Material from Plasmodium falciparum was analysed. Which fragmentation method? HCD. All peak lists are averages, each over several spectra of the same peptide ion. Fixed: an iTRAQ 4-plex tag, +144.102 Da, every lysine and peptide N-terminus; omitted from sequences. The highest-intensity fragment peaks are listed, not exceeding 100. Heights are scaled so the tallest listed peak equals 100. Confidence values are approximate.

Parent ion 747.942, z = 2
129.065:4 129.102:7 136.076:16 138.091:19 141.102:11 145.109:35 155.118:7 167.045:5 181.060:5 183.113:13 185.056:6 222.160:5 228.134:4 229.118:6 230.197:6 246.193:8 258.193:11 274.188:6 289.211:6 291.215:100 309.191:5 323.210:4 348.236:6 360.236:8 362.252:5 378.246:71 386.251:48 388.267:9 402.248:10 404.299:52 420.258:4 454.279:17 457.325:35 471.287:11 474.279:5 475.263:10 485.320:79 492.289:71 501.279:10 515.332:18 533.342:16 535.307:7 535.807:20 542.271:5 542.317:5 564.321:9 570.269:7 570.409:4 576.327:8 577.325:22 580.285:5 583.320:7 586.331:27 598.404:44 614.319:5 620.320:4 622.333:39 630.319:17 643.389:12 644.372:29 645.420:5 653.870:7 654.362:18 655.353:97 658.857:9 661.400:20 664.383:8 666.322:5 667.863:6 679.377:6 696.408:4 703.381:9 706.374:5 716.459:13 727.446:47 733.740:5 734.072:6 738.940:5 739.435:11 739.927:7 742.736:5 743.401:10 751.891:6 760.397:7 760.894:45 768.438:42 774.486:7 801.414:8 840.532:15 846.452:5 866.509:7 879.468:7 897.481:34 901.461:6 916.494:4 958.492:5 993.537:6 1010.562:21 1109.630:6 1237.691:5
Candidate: LQVLEIYNSK (0.99)
Modified residues: only the fixed ones | Theoretical neutral mass: 1493.8697 Da | Matched intensity: 54% | Backbone bonds with an ion: 9 of 9 | Residues the ladder does not order: none
Fragment matches:
ion	m/z
imm Y	136.076
intact tag	145.109
QV internal	228.134
a1	230.197
b1	258.193
y1-NH3	274.188
y1	291.215
y2-H2O	360.236
y2	378.246
b2	386.251
a3	457.325
y3-H2O	474.279
y3-NH3	475.263
b3	485.320
y3	492.289
a4	570.409
b4	598.404
y4	655.353
b5	727.446
precursor-H2O++	738.940
precursor-NH3++	739.435
precursor-NH3++ M+1	739.927
y5	768.438
b6	840.532
y6-H2O	879.468
y6	897.481
y7-NH3	993.537
y7	1010.562
y8	1109.630
y9	1237.691